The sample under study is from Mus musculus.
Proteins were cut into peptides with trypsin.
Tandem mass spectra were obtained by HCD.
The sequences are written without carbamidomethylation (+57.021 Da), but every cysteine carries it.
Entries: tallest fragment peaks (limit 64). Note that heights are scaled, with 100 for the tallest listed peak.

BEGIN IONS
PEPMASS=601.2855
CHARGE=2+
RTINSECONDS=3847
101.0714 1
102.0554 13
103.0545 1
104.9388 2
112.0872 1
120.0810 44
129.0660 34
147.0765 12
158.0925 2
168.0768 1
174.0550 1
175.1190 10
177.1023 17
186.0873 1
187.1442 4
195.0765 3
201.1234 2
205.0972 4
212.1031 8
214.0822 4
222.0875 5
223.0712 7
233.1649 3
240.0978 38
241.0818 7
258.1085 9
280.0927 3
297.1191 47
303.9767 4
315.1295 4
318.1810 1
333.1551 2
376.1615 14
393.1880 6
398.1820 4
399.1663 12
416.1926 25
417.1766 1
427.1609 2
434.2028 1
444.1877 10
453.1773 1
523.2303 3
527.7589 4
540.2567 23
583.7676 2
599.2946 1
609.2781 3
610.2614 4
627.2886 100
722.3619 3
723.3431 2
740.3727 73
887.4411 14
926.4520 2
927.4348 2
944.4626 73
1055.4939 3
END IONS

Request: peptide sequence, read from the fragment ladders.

Neutral precursor mass: 1200.556 Da, from m/z 601.2855 at charge 2+.

y ladder from the C-terminus, baseline water + proton = 19.018:
y1 175.1190: +156.1012 = R
y ion 393.1880: +218.0690 = a gap that could be A + M(+15.99), or M + S
y ion 540.2567: +147.0687 = F
y ion 627.2886: +87.0319 = S
y ion 740.3727: +113.0841 = L/I
y ion 887.4411: +147.0684 = F
y ion 944.4626: +57.0215 = G
Remaining mass between the last y ion and MH+: 257.10 = a gap that could be A + W, or C(+57.02) + P, or E + Q

b series from the N-terminal end, starting value H+ (1.007):
b2 258.1085: +257.1012 = a gap that could be A + W, or C(+57.02) + P, or E + Q
b3 315.1295: +57.0210 = G

So far the sequence reads <257.1012>GFLSF<218.0690>R, with masses in place of the unread parts. Each L may be isoleucine.

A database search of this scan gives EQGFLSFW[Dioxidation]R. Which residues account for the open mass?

257.1012: EQ, 257.101 by calculation
218.0690: W[Dioxidation], 218.069 by calculation
The whole peptide comes to 1200.556 Da, against 1200.556 measured.

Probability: 90%
What each peak is:
- 175.1190: y1
- 393.1880: y2
- 540.2567: y3
- 627.2886: y4
- 740.3727: y5
- 887.4411: y6
- 944.4626: y7
- 258.1085: b2
- 315.1295: b3
- 158.0925: y1-NH3
- 376.1615: y2-NH3
- 523.2303: y3-NH3
- 609.2781: y4-H2O
- 610.2614: y4-NH3
- 722.3619: y5-H2O
- 723.3431: y5-NH3
- 926.4520: y7-H2O
- 927.4348: y7-NH3
- 1055.4939: y8-NH3
- 527.7589: y8-H2O++
- 240.0978: b2-H2O
- 241.0818: b2-NH3
- 297.1191: b3-H2O
- 444.1877: b4-H2O
- 102.0554: a1
- 177.1023: internal-GF-CO
- 186.0873: internal-QG
- 201.1234: internal-LS
- 205.0972: internal-GF
- 318.1810: internal-GFL
- 333.1551: internal-QGF
- 453.1773: internal-SFW[Dioxidation]
- 101.0714: imm(Q)
- 112.0872: imm(R-NH3)
- 120.0810: imm(F)